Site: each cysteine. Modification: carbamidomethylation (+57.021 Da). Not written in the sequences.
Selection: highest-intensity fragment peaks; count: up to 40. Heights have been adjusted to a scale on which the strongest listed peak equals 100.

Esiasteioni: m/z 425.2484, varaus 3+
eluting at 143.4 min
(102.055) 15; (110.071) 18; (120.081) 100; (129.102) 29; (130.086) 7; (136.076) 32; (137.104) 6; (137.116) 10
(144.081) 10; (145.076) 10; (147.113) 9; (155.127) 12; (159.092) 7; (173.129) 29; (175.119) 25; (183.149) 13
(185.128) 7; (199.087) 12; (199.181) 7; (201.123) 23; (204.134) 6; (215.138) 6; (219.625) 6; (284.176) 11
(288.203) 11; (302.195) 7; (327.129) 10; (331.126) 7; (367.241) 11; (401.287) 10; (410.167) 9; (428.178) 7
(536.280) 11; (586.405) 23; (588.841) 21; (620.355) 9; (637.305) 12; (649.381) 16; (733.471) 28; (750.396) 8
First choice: PGGDTIFGKIIR
Posterior probability: 0.99
Not ruled out: none in contention
Modified residues: none
Calculated mass: 1272.7190 Da
Error: +3.4 ppm
Backbone bonds with an ion: 8 of 11
Protein match: Adenosine 5'-monophosphoramidase HINT1 (HINT1, P49773)
Position in protein: 13-24
Organism: Homo sapiens
Observed mass: 1272.723 Da
Peak annotations:
* 120.081 = F immonium
* 733.471 = y6
* 175.119 = y1
* 586.405 = y5
* 588.841 = y11²⁺
* 288.203 = y2
* 367.241 = y6²⁺
* 327.129 = b4
* 401.287 = y3
* 410.167 = b5-H2O
* 331.126 = int. GGDT
* 428.178 = b5
* 215.138 = int. TI

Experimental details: The sample material stems from Homo sapiens. Experimental condition: material: prostate tissue (FFPE); method: Super-SILAC spike-in, Q Exactive; extract: whole cell protein extract, FASP, SAX fractionated. Protein cleavage by trypsin. Note that fragmentation was by HCD.